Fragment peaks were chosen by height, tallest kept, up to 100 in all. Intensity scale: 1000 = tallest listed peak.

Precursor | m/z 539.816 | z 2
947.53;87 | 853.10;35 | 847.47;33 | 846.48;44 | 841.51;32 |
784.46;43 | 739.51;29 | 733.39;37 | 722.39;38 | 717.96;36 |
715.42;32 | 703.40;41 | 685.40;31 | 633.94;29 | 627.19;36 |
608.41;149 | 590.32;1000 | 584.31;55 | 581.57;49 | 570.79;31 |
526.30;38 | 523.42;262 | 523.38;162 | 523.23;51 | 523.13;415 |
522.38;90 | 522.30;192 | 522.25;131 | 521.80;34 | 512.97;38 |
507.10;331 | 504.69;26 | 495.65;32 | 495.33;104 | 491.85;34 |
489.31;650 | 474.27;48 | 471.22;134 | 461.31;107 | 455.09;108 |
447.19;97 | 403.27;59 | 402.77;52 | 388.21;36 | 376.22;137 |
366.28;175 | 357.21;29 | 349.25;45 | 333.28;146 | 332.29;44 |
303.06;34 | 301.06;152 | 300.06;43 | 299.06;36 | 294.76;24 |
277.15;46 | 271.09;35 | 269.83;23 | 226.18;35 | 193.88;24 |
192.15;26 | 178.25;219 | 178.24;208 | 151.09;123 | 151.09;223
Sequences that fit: {"IYVLPM[+15.9949]LTI": "99%"}
Modified residues: oxidation on M6 | Molecular formula: C52H87N9O13S | Calculated mass: 1077.6144 Da | Cleavages seen: 6 of 8 | Protein match: Leucine--tRNA ligase, cytoplasmic (LARS1, Q9P2J5) | Neutral mass: 1077.617 Da | Order not fixed by the main ion series: I1-Y2, P5-M6
Assigned peaks:
- 277.15: b2
- 376.22: b3
- 461.31: a4
- 489.31: b4
- 590.32: y5
- 685.40: y6-H2O
- 703.40: y6
- 733.39: b6
- 784.46: y7-H2O
- 846.48: b7
- 947.53: b8

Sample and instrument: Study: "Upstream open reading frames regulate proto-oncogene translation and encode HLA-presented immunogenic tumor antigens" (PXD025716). Sampled organism(s): Homo sapiens. The peptides were measured without protease digestion. Fragmentation technique: CID.